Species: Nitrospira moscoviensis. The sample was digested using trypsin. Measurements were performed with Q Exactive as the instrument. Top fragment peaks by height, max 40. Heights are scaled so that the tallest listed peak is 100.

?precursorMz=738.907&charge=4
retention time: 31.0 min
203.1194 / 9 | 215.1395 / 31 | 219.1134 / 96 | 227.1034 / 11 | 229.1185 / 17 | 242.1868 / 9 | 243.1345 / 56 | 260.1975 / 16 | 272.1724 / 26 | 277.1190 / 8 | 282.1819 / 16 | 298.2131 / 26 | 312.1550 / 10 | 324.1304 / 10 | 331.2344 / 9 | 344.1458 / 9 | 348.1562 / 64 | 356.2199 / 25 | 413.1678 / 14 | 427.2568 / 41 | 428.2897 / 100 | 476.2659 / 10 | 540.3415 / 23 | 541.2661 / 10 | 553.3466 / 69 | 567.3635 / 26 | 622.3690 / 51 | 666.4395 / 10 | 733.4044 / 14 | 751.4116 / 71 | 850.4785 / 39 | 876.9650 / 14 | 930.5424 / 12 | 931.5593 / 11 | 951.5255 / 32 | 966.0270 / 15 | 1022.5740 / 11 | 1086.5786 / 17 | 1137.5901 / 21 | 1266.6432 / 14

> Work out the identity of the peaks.
215.1395 [internal LE-CO]; 229.1185 [internal VE]; 242.1868 [y2-H2O]; 243.1345 [internal LE]; 260.1975 [y2]; 282.1819 [internal PAL]; 298.2131 [b3]; 324.1304 [internal EGH]; 331.2344 [y3]; 344.1458 [internal VED]; 356.2199 [internal ILE]; 427.2568 [b4]; 428.2897 [y4]; 476.2659 [y9^2]; 540.3415 [b5]; 622.3690 [y6]; 733.4044 [y7-H2O]; 751.4116 [y7]; 850.4785 [y8]; 951.5255 [y9]; 966.0270 [b17^2]; 1022.5740 [y10]; 1137.5901 [y11]; 1266.6432 [y12]

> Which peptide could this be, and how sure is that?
{"AILEILKKEGYVETVEDATVEGHPALK": "99%"}

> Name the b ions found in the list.
b3, b4, b5 and b17.